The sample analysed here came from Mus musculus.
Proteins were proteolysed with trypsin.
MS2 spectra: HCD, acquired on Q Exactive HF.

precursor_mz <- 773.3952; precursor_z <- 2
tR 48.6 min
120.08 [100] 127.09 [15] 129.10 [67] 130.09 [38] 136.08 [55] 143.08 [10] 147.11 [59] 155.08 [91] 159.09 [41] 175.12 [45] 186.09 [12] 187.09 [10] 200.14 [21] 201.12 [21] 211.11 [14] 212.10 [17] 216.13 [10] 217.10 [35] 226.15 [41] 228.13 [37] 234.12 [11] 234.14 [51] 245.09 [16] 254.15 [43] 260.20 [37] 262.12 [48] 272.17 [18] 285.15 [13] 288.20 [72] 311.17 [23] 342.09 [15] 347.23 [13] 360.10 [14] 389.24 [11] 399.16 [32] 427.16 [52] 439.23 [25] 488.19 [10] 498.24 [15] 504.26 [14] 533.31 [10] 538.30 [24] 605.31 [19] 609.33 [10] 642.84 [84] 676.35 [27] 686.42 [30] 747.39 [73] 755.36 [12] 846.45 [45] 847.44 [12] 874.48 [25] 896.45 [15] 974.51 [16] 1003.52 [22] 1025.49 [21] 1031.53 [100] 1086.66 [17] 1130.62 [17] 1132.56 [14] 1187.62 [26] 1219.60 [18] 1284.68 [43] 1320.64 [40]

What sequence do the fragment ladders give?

The precursor at m/z 773.3952 with charge 2+ has a neutral mass of 1544.776 Da.

Reading from the C-terminal end, the y series starts at water plus a proton (19.018):
y1 147.11: +128.09 = K
y2 260.20: +113.09 = L/I
y3 389.24: +129.04 = E
y4 504.26: +115.02 = D
y5 605.31: +101.05 = T
y6 676.35: +71.04 = A
y7 747.39: +71.04 = A
y8 846.45: +99.06 = V
y9 974.51: +128.06 = Q
y10 1031.53: +57.02 = G
y? 1187.62: +156.09 = a mass that would fit R, or G + V
y? 1284.68: +97.06 = P
How far from the last y ion to MH+? 261.10 = a mass that would fit F + N

Reading, N- to C-terminus: (261.10 Da)P(156.09 Da)GQVAATDELK (unresolved stretches are given as masses). L = Leu or Ile.

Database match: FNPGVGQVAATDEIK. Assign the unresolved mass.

Gap 261.10 -> FN (261.111)
Gap 156.09 -> GV (156.090)
The peptide's calculated mass is 1544.783 Da.

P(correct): 99%
Matched peaks: 120.08: immonium F; 127.09: int PG-CO; 129.10: y1-H2O; 130.09: y1-NH3; 143.08: int AA; 147.11: y1; 155.08: int PG; 186.09: int GQ; 200.14: int QV-CO; 212.10: int NP; 228.13: int QV; 234.12: a2; 245.09: b2-NH3; 254.15: int PGV; 260.20: y2; 262.12: b2; 285.15: int VGQ; 311.17: int PGVG; 389.24: y3; 399.16: b4-NH3; 439.23: int PGVGQ; 498.24: b5-NH3; 504.26: y4; 605.31: y5; 642.84: y13 2+; 676.35: y6; 747.39: y7; 846.45: y8; 974.51: y9; 1031.53: y10; 1187.62: y12; 1284.68: y13